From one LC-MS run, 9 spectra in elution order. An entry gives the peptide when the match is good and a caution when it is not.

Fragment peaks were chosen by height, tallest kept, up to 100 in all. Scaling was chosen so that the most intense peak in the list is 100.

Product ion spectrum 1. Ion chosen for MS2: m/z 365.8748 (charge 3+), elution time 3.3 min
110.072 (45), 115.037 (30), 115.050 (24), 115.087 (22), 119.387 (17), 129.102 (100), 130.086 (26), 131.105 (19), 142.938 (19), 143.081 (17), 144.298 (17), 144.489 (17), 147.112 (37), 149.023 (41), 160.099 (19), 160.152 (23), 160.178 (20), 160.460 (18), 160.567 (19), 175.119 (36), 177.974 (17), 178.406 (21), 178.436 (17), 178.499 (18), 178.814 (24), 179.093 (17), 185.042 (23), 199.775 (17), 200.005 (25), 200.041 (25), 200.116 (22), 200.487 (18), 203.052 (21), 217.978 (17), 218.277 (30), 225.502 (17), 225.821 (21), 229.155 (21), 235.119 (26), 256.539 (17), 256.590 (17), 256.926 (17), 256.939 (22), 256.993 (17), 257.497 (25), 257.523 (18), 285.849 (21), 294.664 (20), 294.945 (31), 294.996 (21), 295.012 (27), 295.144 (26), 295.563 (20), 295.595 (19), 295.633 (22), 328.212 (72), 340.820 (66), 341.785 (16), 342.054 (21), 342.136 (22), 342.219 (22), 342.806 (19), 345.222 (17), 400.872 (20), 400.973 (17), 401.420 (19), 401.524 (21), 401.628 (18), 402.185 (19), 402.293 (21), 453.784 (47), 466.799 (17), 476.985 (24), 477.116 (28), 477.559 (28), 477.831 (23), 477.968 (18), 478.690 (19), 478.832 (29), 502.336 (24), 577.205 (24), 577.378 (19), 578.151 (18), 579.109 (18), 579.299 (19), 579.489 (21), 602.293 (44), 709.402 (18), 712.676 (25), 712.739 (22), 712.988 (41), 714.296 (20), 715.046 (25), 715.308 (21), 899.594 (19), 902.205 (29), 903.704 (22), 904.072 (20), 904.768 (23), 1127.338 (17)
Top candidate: unidentified

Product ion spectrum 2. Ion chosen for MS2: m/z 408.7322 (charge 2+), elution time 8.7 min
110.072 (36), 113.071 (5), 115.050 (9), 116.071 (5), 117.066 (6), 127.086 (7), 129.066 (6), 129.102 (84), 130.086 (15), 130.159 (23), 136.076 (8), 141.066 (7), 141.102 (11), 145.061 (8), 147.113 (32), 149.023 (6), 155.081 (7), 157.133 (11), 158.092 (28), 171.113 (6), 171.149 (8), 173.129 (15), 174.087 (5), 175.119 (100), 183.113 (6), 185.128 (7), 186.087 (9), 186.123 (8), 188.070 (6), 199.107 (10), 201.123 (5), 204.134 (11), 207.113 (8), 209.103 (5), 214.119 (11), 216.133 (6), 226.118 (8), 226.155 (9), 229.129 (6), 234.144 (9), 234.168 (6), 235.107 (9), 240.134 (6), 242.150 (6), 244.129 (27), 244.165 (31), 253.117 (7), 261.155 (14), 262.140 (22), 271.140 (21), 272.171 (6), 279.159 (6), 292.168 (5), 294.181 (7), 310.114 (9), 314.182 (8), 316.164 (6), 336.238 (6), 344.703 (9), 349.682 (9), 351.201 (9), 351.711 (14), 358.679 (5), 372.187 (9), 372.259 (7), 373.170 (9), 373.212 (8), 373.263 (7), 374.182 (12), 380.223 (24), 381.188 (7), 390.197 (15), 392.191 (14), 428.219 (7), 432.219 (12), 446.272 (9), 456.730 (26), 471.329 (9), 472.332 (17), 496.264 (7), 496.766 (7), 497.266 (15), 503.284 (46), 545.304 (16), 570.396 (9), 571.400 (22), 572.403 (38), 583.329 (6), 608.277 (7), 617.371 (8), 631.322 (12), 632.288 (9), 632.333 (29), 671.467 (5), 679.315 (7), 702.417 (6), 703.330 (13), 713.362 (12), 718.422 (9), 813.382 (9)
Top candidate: AIEKAER, low, 40%; alternatively LAEEAKR, very low, 10%; alternatively KAINGEGK, very low, 10%
Fragment ions (first sequence):
* 157.133 = a2
* 158.092 = y1-17
* 175.119 = y1
* 185.128 = b2
* 373.212 = y6(2+)
* 503.284 = y4
* 632.333 = y5
Likely co-fragmented peptide: SGVVVKPK (2+), giving b2 145.061, y1 147.113, b3 244.129, y2 244.165, y3 372.259, y4 471.329, y5 570.396

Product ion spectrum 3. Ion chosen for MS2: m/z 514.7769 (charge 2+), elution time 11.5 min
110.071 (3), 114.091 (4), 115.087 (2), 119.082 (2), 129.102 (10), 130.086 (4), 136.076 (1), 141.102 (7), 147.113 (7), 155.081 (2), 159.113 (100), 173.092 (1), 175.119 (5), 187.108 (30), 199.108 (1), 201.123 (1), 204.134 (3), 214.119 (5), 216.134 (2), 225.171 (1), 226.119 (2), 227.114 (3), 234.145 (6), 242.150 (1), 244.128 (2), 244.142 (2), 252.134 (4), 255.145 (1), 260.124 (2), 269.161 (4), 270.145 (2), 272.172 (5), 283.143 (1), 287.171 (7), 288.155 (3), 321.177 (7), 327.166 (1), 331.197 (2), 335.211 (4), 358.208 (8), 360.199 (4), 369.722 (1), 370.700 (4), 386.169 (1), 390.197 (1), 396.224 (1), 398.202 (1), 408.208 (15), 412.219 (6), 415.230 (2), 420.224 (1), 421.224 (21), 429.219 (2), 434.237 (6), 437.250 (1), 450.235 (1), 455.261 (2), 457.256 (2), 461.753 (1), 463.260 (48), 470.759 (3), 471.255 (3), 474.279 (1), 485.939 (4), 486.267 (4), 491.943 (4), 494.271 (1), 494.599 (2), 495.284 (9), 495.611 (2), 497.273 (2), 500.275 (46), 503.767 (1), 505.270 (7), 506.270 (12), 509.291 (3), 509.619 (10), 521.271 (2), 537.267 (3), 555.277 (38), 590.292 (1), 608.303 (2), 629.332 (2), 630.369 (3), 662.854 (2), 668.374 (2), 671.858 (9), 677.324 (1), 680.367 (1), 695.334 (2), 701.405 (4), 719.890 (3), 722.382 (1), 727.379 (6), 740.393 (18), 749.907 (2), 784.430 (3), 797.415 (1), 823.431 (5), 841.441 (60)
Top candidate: no peptide assigned

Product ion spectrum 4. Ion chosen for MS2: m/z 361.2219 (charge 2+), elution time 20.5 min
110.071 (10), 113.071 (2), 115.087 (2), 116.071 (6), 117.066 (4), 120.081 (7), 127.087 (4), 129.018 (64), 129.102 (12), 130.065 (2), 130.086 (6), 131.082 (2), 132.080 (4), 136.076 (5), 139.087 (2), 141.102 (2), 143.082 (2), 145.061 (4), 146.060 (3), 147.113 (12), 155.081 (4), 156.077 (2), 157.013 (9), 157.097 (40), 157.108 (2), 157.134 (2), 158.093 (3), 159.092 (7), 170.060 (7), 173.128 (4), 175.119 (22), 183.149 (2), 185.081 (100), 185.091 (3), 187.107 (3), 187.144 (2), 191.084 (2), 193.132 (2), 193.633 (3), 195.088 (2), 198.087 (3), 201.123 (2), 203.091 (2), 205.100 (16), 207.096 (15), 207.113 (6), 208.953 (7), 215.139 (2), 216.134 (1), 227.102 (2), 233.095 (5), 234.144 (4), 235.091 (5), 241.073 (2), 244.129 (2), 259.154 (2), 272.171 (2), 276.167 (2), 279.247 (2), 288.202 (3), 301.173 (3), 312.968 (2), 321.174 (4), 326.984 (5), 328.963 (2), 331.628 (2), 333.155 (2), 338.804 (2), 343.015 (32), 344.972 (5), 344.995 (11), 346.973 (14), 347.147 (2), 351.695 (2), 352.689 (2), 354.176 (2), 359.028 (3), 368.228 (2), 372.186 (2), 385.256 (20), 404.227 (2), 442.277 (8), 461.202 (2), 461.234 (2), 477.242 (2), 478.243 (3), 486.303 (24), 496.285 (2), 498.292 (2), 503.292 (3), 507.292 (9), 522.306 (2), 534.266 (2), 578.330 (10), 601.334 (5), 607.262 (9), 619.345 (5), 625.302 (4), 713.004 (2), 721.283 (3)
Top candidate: unassigned

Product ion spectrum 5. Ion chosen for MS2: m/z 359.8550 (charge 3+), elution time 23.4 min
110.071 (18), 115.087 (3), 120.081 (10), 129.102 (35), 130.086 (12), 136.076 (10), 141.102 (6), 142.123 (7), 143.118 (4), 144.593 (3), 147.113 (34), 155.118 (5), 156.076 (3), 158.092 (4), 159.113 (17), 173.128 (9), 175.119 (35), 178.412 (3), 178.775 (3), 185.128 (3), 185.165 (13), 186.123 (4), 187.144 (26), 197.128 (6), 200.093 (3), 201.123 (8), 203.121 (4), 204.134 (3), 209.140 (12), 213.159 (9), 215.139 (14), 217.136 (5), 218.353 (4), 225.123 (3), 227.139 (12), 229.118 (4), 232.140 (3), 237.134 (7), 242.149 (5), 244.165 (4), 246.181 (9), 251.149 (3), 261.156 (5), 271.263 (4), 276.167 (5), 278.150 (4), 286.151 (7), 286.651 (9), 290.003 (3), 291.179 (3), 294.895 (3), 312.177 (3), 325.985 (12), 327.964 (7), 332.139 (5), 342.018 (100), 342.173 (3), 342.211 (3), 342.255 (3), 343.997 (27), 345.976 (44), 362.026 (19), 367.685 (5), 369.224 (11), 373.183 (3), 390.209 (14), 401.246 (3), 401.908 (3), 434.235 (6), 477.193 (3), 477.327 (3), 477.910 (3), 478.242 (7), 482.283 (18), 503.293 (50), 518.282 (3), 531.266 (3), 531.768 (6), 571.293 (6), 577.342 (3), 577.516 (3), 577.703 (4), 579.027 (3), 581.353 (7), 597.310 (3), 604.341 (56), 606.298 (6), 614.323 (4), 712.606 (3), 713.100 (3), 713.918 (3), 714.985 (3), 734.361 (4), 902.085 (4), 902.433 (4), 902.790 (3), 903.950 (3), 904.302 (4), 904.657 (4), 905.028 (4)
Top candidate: VMIYHGTTR, low, 60%
Fragment ions:
* 110.071 = immonium H
* 136.076 = immonium Y
* 158.092 = y1-17
* 175.119 = y1
* 203.121 = a2
* 276.167 = y2
* 286.151 = y5(2+)
* 342.173 = b6-18(2+)
* 367.685 = y6(2+)
* 434.235 = y4
* 571.293 = y5
* 734.361 = y6

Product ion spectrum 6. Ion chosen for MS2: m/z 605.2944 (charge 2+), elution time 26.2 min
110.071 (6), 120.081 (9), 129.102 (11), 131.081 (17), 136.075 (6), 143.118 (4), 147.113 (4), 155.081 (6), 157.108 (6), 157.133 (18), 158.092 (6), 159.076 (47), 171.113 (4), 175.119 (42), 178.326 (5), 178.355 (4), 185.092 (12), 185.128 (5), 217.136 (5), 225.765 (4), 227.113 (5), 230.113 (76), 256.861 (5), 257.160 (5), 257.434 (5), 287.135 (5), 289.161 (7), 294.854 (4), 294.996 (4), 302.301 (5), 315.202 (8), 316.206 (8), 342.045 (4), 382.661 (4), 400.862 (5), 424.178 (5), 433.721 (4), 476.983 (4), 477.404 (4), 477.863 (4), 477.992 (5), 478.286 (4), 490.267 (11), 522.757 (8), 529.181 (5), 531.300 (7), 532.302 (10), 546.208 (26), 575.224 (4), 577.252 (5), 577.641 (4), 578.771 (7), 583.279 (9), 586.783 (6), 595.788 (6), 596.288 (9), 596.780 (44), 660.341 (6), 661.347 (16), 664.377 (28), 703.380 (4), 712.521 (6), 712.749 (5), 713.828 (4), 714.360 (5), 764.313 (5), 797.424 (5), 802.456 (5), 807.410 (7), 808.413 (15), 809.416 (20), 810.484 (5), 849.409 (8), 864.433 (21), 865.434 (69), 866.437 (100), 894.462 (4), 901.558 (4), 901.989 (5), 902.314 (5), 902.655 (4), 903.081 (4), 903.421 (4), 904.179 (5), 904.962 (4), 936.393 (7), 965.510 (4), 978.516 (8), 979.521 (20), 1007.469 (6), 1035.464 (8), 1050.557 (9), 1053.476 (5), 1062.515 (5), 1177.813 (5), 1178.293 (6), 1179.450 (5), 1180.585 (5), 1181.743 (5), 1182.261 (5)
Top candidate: RC[Carbamidomethyl]NDFATAVR, moderate, 75%
Fragment ions:
* 120.081 = immonium F
* 157.108 = y1-18
* 158.092 = y1-17
* 175.119 = y1
* 257.160 = y2-17
* 382.661 = b6(2+)
* 424.178 = b7-18(2+)
* 529.181 = b4-17
* 546.208 = b4
* 596.288 = precursor-18(2+)
* 596.780 = precursor-17(2+)
* 664.377 = y6
* 764.313 = b6
* 936.393 = b8
* 1007.469 = a9
* 1035.464 = b9
* 1053.476 = y9

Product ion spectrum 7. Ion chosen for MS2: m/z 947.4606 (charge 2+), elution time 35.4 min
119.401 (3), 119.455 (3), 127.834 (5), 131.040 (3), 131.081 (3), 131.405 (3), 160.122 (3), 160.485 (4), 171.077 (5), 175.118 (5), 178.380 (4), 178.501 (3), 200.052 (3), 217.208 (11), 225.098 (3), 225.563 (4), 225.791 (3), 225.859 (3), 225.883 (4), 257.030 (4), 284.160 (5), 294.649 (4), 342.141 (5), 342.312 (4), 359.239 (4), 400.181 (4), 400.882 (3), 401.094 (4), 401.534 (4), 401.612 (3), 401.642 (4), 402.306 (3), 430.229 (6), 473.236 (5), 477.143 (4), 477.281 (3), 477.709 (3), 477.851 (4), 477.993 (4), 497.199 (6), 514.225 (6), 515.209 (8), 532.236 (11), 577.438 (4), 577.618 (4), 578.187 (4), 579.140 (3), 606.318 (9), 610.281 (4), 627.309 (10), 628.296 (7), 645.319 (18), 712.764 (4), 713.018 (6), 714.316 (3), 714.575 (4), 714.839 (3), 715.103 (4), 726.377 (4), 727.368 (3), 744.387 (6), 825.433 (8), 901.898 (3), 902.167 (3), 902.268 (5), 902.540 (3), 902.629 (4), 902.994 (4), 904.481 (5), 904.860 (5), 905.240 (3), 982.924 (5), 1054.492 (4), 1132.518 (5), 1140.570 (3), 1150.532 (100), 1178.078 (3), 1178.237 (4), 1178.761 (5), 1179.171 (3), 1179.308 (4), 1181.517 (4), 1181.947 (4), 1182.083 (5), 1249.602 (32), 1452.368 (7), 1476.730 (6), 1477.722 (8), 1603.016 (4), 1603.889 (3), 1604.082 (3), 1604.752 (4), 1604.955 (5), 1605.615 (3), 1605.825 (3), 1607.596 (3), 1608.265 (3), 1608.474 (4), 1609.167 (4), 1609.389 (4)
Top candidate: TASSANIVPSSTGDQTTTR, high, 90%
PTMs: none
Fragment ions:
* 175.118 = y1
* 284.160 = internal VPS
* 400.181 = b5-18
* 514.225 = b6-18
* 515.209 = b6-17
* 532.236 = b6
* 606.318 = y5
* 627.309 = b7-18
* 628.296 = b7-17
* 645.319 = b7
* 726.377 = b8-18
* 727.368 = b8-17
* 744.387 = b8
* 1132.518 = y11-18
* 1150.532 = y11
* 1249.602 = y12
* 1476.730 = y14
* 1477.722 = y14 13C

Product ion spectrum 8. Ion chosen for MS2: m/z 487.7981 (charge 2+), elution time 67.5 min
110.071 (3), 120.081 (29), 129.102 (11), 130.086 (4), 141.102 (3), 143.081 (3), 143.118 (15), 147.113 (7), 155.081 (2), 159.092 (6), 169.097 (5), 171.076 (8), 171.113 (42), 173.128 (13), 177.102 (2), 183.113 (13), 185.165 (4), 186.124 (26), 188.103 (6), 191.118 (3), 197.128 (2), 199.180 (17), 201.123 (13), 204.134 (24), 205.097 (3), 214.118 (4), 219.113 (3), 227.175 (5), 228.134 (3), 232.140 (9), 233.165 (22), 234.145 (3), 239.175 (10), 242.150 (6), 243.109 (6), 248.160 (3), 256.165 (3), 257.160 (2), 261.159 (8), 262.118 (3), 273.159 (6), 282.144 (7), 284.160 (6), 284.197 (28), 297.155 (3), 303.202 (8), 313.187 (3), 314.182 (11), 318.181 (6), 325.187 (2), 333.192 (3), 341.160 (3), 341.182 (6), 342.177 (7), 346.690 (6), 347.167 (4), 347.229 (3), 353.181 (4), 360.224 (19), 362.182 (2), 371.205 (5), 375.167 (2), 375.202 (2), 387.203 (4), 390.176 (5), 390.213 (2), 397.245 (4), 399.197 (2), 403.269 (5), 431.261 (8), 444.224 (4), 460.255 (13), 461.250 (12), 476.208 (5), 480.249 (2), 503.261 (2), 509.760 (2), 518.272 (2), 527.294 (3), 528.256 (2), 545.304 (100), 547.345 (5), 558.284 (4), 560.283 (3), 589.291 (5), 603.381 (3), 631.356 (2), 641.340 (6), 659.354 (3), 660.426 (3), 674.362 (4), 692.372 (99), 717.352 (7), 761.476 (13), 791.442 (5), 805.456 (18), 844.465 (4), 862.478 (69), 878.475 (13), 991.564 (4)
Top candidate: NVTISLLSK, high, 85%
PTMs: none
Fragment ions:
* 129.102 = y1-18
* 130.086 = y1-17
* 147.113 = y1
* 186.124 = a2
* 214.118 = b2
* 234.145 = y2
* 297.155 = b3-18
* 347.229 = y3
* 547.345 = y5
* 660.426 = y6
* 761.476 = y7

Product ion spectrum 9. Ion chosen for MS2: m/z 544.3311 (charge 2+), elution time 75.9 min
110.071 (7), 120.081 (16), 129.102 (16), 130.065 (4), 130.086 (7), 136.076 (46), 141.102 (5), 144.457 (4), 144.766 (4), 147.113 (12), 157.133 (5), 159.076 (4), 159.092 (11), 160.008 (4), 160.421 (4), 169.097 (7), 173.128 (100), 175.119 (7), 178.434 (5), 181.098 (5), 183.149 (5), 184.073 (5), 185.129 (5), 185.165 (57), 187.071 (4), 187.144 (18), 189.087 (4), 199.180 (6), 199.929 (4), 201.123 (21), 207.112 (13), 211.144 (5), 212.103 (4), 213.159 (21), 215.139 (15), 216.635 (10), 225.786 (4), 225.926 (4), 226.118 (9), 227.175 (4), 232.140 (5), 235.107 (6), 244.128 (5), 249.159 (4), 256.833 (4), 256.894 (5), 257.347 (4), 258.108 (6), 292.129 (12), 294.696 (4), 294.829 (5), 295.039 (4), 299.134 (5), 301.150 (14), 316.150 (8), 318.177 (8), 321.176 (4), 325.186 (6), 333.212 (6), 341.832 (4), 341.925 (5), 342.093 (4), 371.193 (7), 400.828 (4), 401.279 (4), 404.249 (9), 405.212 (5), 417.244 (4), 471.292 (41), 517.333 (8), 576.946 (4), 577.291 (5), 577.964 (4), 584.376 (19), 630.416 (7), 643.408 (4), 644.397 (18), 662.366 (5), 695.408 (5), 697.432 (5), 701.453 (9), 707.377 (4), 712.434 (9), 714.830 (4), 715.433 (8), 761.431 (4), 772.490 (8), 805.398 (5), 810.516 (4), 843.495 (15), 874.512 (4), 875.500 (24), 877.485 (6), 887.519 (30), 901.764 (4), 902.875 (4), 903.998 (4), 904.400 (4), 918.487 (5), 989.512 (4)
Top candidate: VIYQLPNLK, high, 85%
PTMs: none
Fragment ions:
* 129.102 = y1-18
* 130.086 = y1-17
* 136.076 = immonium Y
* 147.113 = y1
* 185.165 = a2
* 213.159 = b2
* 325.186 = internal LPN
* 405.212 = internal IYQ
* 471.292 = y4
* 584.376 = y5
* 695.408 = y6-17
* 712.434 = y6
* 875.500 = y7

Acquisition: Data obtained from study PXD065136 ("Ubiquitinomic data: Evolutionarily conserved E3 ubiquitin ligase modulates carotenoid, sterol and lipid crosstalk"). The sample was sourced from Phaffia rhodozyma. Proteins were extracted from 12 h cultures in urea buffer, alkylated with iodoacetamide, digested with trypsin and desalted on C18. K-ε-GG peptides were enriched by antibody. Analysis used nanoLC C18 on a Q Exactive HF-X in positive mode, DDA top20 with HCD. Experimental condition: strain: CBS 6938; material: cells; time: 12 h culture; extract: K-ε-GG ubiquitin remnant peptide enrichment. Enzymatic digestion was performed using trypsin. Note that the data were acquired on Q Exactive HF-X with HCD fragmentation.